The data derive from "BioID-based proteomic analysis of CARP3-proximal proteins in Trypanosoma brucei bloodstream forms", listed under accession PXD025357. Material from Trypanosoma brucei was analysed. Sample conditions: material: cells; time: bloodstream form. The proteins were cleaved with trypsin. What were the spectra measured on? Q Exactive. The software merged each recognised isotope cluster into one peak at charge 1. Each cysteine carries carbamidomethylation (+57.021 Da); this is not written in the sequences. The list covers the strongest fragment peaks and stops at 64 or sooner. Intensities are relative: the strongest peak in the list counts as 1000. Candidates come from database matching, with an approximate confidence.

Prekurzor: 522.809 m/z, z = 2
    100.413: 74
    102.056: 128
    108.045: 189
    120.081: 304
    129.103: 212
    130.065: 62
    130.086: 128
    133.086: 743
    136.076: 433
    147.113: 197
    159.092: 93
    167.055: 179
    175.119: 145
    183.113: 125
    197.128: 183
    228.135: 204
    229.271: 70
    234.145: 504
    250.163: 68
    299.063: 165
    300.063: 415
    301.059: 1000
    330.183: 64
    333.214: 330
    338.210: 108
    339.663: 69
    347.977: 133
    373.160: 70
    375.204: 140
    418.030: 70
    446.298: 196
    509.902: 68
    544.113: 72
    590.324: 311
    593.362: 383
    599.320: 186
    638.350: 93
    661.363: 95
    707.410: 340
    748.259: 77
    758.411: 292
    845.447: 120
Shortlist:
- (pyro)-QLLNFIVSK 99%
PTMs: cyclisation to pyroglutamate on the N-terminus | Elemental formula: C50H81N11O13 | Bond coverage: 6 of 8 | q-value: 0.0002 | Protein: Adenosine monophosphate deaminase, putative (Tb09.160.5250, Q38EM6) | Precursor neutral mass: 1043.603 Da
Peak annotations:
mz,ion
120.081,immonium F
129.103,y1-H2O
130.086,y1-NH3
147.113,y1
197.128,a2
234.145,y2
333.214,y3
338.210,b3
375.204,LNF internal
446.298,y4
593.362,y5
599.320,b5
707.410,y6